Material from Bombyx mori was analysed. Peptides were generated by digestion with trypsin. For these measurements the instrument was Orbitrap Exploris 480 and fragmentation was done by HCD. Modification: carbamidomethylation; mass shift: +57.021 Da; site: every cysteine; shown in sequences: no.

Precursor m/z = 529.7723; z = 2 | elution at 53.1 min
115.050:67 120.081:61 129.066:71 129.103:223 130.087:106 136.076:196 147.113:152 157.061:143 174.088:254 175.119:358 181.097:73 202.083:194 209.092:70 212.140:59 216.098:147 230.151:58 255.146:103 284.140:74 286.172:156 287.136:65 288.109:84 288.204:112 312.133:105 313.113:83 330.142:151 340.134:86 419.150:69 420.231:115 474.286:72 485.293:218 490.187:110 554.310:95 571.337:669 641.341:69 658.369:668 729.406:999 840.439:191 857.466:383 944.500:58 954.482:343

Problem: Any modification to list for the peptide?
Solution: None.

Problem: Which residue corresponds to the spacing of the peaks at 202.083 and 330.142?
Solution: A difference of 128.059 is observed; it matches glutamine (Q), residue mass 128.059.

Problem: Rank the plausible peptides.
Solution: NSQASPWLR [near certain]

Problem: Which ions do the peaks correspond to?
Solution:
| m/z | ion |
|---|---|
| 174.088 | a2 |
| 175.119 | y1 |
| 202.083 | b2 |
| 216.098 | int(SQ) |
| 284.140 | int(PW) |
| 286.172 | y4 2+ |
| 287.136 | int(SQA) |
| 288.204 | y2 |
| 312.133 | b3-H2O |
| 313.113 | b3-NH3 |
| 330.142 | b3 |
| 420.231 | y7-H2O 2+ |
| 474.286 | y3 |
| 554.310 | y4-NH3 |
| 571.337 | y4 |
| 641.341 | y5-NH3 |
| 658.369 | y5 |
| 729.406 | y6 |
| 840.439 | y7-NH3 |
| 857.466 | y7 |
| 944.500 | y8 |

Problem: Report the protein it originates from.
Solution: Phosphoribosylformylglycinamidine synthase (A0A8R1WNH8), residues 1320 to 1328.

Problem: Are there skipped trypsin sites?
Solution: No site was missed.